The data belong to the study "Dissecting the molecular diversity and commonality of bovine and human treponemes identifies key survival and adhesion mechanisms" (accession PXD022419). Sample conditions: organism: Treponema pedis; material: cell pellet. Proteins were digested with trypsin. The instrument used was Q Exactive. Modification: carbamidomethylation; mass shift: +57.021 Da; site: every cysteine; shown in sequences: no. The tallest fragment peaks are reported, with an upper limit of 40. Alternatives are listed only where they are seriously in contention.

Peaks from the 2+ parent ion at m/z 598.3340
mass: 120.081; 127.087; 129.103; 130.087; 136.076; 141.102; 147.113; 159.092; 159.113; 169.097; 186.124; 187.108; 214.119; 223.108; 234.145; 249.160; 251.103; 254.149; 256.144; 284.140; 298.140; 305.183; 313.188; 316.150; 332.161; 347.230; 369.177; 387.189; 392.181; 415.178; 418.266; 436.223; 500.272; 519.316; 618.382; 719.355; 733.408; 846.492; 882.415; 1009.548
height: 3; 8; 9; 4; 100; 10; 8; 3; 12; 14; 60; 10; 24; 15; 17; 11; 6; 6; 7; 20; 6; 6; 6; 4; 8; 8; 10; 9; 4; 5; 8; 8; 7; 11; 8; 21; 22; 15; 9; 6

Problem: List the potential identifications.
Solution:
* VSYLDVTAISK (confident, 99%)

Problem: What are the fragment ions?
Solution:
- 136.076: imm Y
- 733.408: y(7)
- 234.145: y(2)
- 846.492: y(8)
- 223.108: internal-SY-CO
- 169.097: b(2)-H2O
- 159.113: a(2)
- 519.316: y(5)
- 187.108: b(2)
- 387.189: internal-DVTA
- 129.103: y(1)-H2O
- 332.161: b(3)-H2O
- 147.113: y(1)
- 347.230: y(3)
- 618.382: y(6)
- 418.266: y(4)
- 1009.548: y(9)
- 298.140: internal-DVT-H2O
- 251.103: internal-SY
- 392.181: internal-YLD
- 316.150: internal-DVT
- 130.087: y(1)-NH3
Likely also present: NVVYPWMSAK/2 at m/z 597.80, with b(2) 214.119, y(3) 305.183, b(3) 313.188, y(4) 436.223, y(6) 719.355, y(7) 882.415